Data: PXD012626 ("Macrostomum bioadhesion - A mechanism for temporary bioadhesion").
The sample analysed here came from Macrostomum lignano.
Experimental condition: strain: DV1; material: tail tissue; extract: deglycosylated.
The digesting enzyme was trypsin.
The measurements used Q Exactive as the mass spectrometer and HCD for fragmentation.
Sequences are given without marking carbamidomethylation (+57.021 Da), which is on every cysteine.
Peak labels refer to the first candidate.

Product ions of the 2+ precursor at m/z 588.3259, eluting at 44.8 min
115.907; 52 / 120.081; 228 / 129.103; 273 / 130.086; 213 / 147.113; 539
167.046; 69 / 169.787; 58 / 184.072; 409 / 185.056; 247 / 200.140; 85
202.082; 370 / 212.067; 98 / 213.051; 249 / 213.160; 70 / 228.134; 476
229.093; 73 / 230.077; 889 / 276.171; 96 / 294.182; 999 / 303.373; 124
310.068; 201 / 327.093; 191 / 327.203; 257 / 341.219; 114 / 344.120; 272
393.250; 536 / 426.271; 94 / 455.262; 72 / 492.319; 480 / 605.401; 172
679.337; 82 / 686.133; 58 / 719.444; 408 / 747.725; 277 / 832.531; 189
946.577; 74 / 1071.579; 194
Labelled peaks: imm F at 120.081 | y1-H2O at 129.103 | y1-NH3 at 130.086 | y1 at 147.113 | int. NL-CO at 200.140 | a2 at 202.082 | b2-H2O at 212.067 | b2-NH3 at 213.051 | int. IV at 213.160 | int. NL at 228.134 | b2 at 230.077 | y2-H2O at 276.171 | y2 at 294.182 | b3-NH3 at 327.093 | int. NIV at 327.203 | int. LNI at 341.219 | b3 at 344.120 | y3 at 393.250 | int. NIVV at 426.271 | int. NLNI at 455.262 | y4 at 492.319 | y5 at 605.401 | y6 at 719.444 | y7 at 832.531 | y8 at 946.577
Shortlist:
1. NDNLNIVVFK | secure
Modifications: none
Molecular formula: C53H86N14O16
Calculated monoisotopic mass: 1174.6346 Da
Explained intensity: 80%
Cleavages seen: 8 of 9
Source protein: Dynein light chain (BOX15_Mlig014142g2, A0A267FSA6)
Taxon: Macrostomum lignano
Neutral mass: 1174.637 Da